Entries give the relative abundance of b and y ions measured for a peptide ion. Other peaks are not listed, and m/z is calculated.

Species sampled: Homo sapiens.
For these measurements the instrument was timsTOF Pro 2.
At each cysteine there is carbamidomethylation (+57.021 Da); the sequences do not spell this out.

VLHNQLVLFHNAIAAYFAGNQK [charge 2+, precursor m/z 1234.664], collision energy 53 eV
(446.236;43.4) y4
(517.273;100.0) y5
(592.320;83.6) b5
(664.341;59.8) y6
(705.404;48.4) b6
(804.473;47.5) b7
(917.557;47.5) b8
(969.479;21.3) y9
(1064.625;24.6) b9
(1082.563;7.4) y10
(1267.643;29.5) y12
(1570.885;7.4) b14
(1664.854;7.4) y15

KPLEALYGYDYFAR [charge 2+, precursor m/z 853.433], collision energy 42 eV
(468.282;68.7) b4
(539.319;55.1) b5
(556.288;100.0) y4
(652.403;92.4) b6
(671.315;39.0) y5
(815.466;70.4) b7
(834.378;29.7) y6
(891.400;87.3) y7
(1035.551;41.5) b9
(1054.463;45.8) y8
(1150.578;17.8) b10
(1167.547;86.4) y9
(1238.584;69.5) y10
(1313.641;38.1) b11
(1367.627;50.8) y11
(1480.711;22.0) y12
(1577.763;7.6) y13

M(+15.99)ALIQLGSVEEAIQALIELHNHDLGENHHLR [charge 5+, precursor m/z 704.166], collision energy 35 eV
(332.164;63.6) b3
(445.248;64.4) b4
(573.307;61.0) b5
(614.302;55.9) y10 2+
(739.853;72.9) y12 2+
(743.412;45.8) b7
(830.444;100.0) b8
(860.917;69.5) y14 2+
(862.428;59.3) y7
(917.459;30.5) y15 2+
(929.512;7.6) b9
(974.001;92.4) y16 2+
(975.512;88.1) y8
(1009.519;59.3) y17 2+
(1090.539;44.1) y9
(1258.635;34.7) b12

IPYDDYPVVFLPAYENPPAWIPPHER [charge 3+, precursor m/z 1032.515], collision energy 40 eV
(600.320;100.0) y10 2+
(635.326;39.5) y5
(767.325;75.3) b6
(963.446;61.7) b8
(1017.515;81.4) y17 2+
(1102.579;11.1) y9
(1199.632;44.4) y10
(1322.667;91.3) b11

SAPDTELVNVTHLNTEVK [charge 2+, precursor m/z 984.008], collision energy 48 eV
(472.204;33.8) b5
(476.271;44.6) y4
(590.314;43.2) y5
(601.246;30.4) b6
(703.398;35.1) y6
(714.330;50.7) b7
(813.399;43.2) b8
(840.457;45.3) y7
(927.442;29.7) b9
(941.505;66.9) y8
(1026.510;40.6) b10
(1040.573;100.0) y9
(1154.616;50.0) y10
(1253.685;17.6) y11
(1366.769;21.6) y12
(1495.812;39.2) y13
(1592.792;14.2) b15

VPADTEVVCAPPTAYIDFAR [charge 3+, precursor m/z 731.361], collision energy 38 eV
(268.166;13.0) b3
(383.193;4.2) b4
(392.703;24.4) y6 2+
(393.224;11.2) y3
(484.240;10.3) b5
(508.251;13.5) y4
(527.272;31.9) y9 2+
(575.798;40.6) y10 2+
(613.283;69.0) b6
(621.336;7.8) y5
(712.351;100.0) b7
(740.866;12.1) y13 2+
(784.399;25.7) y6
(811.420;46.2) b8
(855.436;18.3) y7
(905.446;4.2) y16 2+
(956.484;41.8) y8
(971.450;27.3) b9
(998.478;4.2) y18 2+
(1042.487;28.7) b10
(1053.536;32.8) y9
(1150.589;31.6) y10
(1221.626;6.2) y11
(1337.641;13.5) b13
(1408.678;2.5) b14